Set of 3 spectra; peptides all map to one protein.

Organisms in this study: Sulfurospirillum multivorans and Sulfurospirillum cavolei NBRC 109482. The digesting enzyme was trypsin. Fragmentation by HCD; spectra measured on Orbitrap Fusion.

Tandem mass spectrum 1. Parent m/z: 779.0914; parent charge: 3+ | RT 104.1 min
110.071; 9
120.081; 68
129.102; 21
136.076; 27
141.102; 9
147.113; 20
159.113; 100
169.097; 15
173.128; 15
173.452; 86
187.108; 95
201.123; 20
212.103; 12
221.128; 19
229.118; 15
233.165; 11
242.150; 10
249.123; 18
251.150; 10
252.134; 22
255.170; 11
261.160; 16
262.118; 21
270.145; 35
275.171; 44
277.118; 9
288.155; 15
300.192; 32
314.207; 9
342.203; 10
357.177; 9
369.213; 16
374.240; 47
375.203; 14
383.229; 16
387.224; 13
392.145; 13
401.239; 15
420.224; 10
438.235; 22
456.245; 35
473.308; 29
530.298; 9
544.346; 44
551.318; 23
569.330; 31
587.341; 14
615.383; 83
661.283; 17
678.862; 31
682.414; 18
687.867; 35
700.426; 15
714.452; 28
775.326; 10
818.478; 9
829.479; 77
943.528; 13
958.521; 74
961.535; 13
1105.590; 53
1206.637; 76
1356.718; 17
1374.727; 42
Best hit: SVLSSILFNPATFEDVAAVVGAK 0.99
Explained peaks: 120.081: imm. F, 129.102: y1-H2O, 147.113: y1, 159.113: a2, 169.097: b2-H2O, 187.108: b2, 201.123: y2-NH3, 212.103: internal NP, 221.128: internal TF-CO, 233.165: internal LF-CO, 242.150: internal VAA, 249.123: internal TF, 252.134: internal PAT-H2O, 261.160: internal LF, 262.118: internal FN, 270.145: internal PAT, 275.171: y3, 277.118: internal FE, 288.155: internal LSS, 300.192: b3, 314.207: internal SIL, 357.177: internal DVAA, 369.213: b4-H2O, 374.240: y4, 375.203: internal LFN, 387.224: b4, 392.145: internal FED, 401.239: internal LSSI, 456.245: b5-H2O, 473.308: y5, 544.346: y6, 569.330: b6-H2O, 587.341: b6, 615.383: y7, 661.283: internal PATFED, 678.862: y14-H2O 2+, 682.414: b7-H2O, 687.867: y14 2+, 700.426: b7, 714.452: y8, 829.479: y9, 943.528: b9-H2O, 958.521: y10, 961.535: b9, 1105.590: y11, 1206.637: y12, 1356.718: y14-H2O, 1374.727: y14

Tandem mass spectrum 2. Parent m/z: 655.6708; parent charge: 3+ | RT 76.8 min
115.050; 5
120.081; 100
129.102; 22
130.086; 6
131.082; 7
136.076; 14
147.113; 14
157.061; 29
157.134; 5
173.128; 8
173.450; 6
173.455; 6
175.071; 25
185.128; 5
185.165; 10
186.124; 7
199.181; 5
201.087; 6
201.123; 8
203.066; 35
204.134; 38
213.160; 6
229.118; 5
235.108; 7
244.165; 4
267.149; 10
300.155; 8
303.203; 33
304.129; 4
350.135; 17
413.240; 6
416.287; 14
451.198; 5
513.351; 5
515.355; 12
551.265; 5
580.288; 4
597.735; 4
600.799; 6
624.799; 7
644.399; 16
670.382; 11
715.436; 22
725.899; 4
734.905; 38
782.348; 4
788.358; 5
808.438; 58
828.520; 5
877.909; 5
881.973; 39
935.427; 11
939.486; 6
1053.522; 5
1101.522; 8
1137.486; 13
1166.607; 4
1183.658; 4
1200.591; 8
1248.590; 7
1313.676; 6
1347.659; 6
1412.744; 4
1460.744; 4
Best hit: SDFFERPEELAEVIVGK 0.99
Explained peaks: 120.081: imm. F, 129.102: y1-H2O, 130.086: y1-NH3, 147.113: y1, 157.134: internal LA-CO, 175.071: a2, 185.128: internal LA, 185.165: internal VI-CO, 186.124: y2-H2O, 201.087: internal AE, 201.123: internal EV-CO, 203.066: b2, 204.134: y2, 213.160: internal VI, 229.118: internal EV, 300.155: internal AEV, 303.203: y3, 350.135: b3, 413.240: internal LAEV, 416.287: y4, 515.355: y5, 580.288: internal FFER, 644.399: y6, 670.382: y12 2+, 715.436: y7, 725.899: y13-H2O 2+, 734.905: y13 2+, 782.348: b6, 808.438: y14 2+, 828.520: y8, 881.973: y15 2+, 939.486: y16 2+, 1137.486: b9, 1183.658: y11

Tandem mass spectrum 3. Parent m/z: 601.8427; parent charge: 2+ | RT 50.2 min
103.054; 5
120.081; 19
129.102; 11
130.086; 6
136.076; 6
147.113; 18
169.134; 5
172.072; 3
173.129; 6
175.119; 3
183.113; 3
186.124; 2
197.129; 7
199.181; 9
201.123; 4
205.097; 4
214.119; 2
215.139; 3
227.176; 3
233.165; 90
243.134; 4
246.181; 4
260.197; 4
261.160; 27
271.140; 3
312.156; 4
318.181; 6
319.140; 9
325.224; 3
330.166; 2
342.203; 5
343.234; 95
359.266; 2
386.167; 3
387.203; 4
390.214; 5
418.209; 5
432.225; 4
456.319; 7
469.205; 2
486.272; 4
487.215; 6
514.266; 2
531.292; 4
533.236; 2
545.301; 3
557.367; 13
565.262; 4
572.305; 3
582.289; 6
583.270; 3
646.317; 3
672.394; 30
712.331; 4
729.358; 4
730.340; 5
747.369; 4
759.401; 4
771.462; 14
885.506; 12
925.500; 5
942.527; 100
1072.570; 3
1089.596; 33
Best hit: IFGNVDTIPVK 0.99
Explained peaks: 120.081: imm. F, 129.102: y1-H2O, 130.086: y1-NH3, 147.113: y1, 169.134: internal PV-CO, 172.072: internal GN, 186.124: internal NV-CO, 197.129: internal PV, 205.097: internal FG, 214.119: internal NV, 215.139: internal TI, 233.165: a2, 246.181: y2, 261.160: b2, 271.140: internal GNV, 312.156: internal DTI-H2O, 318.181: b3, 319.140: internal FGN, 325.224: y3-H2O, 330.166: internal DTI, 343.234: y3, 386.167: internal GNVD, 418.209: internal FGNV, 432.225: b4, 456.319: y4, 514.266: b5-NH3, 531.292: b5, 545.301: y10 2+, 557.367: y5, 646.317: b6, 672.394: y6, 729.358: b7-H2O, 730.340: b7-NH3, 747.369: b7, 771.462: y7, 885.506: y8, 925.500: y9-NH3, 942.527: y9, 1072.570: y10-NH3, 1089.596: y10

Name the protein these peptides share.
Replicative DNA helicase (SMUL_2232, A0AA86E099, Sulfurospirillum multivorans).

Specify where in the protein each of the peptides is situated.
SVLSSILFNPATFEDVAAVVGAK (12-34), IFGNVDTIPVK (483-493), SDFFERPEELAEVIVGK (749-765).

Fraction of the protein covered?
6% coverage, from 51 of 815 residues.